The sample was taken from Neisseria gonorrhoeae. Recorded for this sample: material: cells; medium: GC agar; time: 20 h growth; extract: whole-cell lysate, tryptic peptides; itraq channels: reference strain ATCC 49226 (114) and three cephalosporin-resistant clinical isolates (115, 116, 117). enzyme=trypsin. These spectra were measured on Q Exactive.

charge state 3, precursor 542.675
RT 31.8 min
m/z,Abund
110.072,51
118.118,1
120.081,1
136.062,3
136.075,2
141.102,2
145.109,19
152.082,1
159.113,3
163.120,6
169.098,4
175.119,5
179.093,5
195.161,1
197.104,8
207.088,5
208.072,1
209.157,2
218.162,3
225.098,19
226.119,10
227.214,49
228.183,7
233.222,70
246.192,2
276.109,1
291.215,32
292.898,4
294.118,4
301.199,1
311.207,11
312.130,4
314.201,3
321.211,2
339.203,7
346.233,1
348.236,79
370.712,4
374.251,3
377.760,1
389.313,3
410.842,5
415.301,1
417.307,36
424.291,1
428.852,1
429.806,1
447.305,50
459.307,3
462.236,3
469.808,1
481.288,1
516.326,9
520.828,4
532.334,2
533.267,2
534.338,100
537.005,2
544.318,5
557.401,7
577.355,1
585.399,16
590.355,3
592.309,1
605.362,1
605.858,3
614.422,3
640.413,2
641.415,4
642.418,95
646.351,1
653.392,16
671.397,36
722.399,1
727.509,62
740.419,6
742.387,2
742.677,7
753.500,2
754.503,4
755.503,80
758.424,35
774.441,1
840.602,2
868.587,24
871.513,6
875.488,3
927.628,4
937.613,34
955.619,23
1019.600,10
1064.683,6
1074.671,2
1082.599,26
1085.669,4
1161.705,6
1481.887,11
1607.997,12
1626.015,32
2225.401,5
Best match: [iTRAQ4plex]-K[iTRAQ4plex]PAGIISHSVGK[iTRAQ4plex] 0.99
Modifications: an iTRAQ 4-plex tag on the N-terminus, an iTRAQ 4-plex tag on K1 and an iTRAQ 4-plex tag on K12
Formula: C65[13C]9H128N19[15N]3O18
Theoretical neutral mass: 1624.9990 Da
Matched intensity: 74%
Bond coverage: 10 of 11
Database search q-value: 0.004
Measured neutral mass: 1625.003 Da
Peptide ends: one end was not made by the enzyme
Stretches of unproven order: P2-A3
Annotation: 291.215 = y1, 348.236 = y2, 447.305 = y3, 534.338 = y4, 671.397 = y5, 758.424 = y6, 871.513 = y7, 605.362 = y11²⁺, 417.307 = b1, 209.157 = b1²⁺, 585.399 = b3, 642.418 = b4, 755.503 = b5, 868.587 = b6, 955.619 = b7, 590.355 = b9²⁺, 516.326 = y4-H2O, 653.392 = y5-H2O, 740.419 = y6-H2O, 370.712 = y6-H2O²⁺, 937.613 = b7-H2O, 1074.671 = b8-H2O, 1161.705 = b9-H2O, 389.313 = a1, 557.401 = a3, 614.422 = a4, 727.509 = a5, 927.628 = a7, 1626.015 = precursor, 141.102 = int(PA-CO), 169.098 = int(PA), 197.104 = int(SH-CO), 207.088 = int(SH-H2O), 225.098 = int(SH), 226.119 = int(PAG), 294.118 = int(SHS-H2O), 312.130 = int(SHS), 339.203 = int(PAGI), 110.072 = imm. H, 145.109 = intact tag